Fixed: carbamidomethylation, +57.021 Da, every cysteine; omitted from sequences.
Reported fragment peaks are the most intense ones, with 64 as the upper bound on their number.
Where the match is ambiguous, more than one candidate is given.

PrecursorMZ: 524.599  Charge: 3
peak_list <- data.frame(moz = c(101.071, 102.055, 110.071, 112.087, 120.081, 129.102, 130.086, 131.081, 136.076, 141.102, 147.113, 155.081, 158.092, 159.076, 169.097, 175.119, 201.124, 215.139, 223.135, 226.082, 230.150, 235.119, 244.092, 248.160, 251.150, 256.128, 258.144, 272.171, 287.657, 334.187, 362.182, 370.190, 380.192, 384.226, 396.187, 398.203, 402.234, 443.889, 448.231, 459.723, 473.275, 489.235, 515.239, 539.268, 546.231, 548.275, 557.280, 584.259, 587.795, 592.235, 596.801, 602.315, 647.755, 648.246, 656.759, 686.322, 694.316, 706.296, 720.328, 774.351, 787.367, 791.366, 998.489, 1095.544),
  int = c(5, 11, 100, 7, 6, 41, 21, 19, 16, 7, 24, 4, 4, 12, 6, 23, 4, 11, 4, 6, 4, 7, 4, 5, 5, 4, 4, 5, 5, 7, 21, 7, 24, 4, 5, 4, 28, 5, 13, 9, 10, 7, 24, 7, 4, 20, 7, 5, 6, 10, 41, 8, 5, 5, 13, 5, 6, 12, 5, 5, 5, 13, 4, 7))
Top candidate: ELHPPATSHEAPGTK, 99%
Matched intensity: 65%
Cleavages seen: 10 of 14
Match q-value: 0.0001
Source protein: Leucine-rich repeat-containing protein 41 (LRRC41, Q15345)
Location: 341-355
Organism: Homo sapiens
Assignments:
110.071,immonium H
596.801,y12^2
129.102,y1-H2O
402.234,y4
147.113,y1
380.192,b3
130.086,y1-NH3
362.182,b3-H2O
548.275,y11^2
131.081,int(GT-CO)
159.076,int(GT)
215.139,a2
102.055,a1
473.275,y5
602.315,y6
235.119,int(HP)
370.190,y7^2
141.102,int(PA-CO)
539.268,y11-H2O^2
1095.544,y11
169.097,int(PA)
587.795,y12-H2O^2
248.160,y2
443.889,y13^3
251.150,int(LH)
155.081,int(PG)
230.150,y2-H2O
384.226,y4-H2O
998.489,y10
256.128,int(PGT)
398.203,y12^3

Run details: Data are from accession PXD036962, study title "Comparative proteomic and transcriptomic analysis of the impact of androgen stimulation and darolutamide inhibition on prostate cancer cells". Sample origin: Homo sapiens. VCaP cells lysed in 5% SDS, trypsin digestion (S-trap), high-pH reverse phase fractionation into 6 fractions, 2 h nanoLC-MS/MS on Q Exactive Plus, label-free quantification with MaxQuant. Conditions of this sample: strain: VCaP; material: prostate cancer cell line. The digesting enzyme was trypsin. Instrument = Q Exactive Plus; fragmentation = HCD.